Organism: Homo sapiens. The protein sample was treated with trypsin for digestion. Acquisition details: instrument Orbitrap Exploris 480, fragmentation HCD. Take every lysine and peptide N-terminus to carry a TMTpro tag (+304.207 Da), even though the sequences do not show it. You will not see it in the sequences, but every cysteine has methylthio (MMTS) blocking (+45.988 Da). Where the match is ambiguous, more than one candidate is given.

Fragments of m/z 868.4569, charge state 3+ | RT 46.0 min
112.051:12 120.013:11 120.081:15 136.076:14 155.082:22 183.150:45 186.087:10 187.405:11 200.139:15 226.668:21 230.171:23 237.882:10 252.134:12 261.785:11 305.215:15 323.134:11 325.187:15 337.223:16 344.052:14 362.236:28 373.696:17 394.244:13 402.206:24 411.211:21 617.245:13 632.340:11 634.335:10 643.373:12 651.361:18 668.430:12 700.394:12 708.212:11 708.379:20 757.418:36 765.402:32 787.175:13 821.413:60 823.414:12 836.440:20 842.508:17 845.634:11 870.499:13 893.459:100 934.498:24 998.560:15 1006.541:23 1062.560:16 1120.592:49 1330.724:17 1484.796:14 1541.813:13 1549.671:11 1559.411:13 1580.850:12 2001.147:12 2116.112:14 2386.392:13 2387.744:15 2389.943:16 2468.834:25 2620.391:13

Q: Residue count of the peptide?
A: 25 residues in total.

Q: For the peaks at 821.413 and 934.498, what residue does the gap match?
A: Peak-to-peak difference 113.085; matches leucine or isoleucine (L/I), residue mass 113.084.

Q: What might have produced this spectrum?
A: GPM(ox)TGGIQGPGPINIGAGGPPQGPR
Assignment confidence: near certain, 99%

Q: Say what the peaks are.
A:
ion	m/z
y6	651.361
y7	708.379
y8	765.402
y9	836.440
y10	893.459
y11	1006.541
y12	1120.592
y14	1330.724
y16	1484.796
y17	1541.813
b1	362.236
b6	821.413
b7	934.498
b8	1062.560
y6-NH3	634.335
b4-CH4SO	643.373
b5-CH4SO	700.394
b6-CH4SO	757.418
b7-CH4SO	870.499
b8-CH4SO	998.560
internal-GAG	186.087
internal-PGP	252.134
internal-PIN	325.187
whole tag	305.215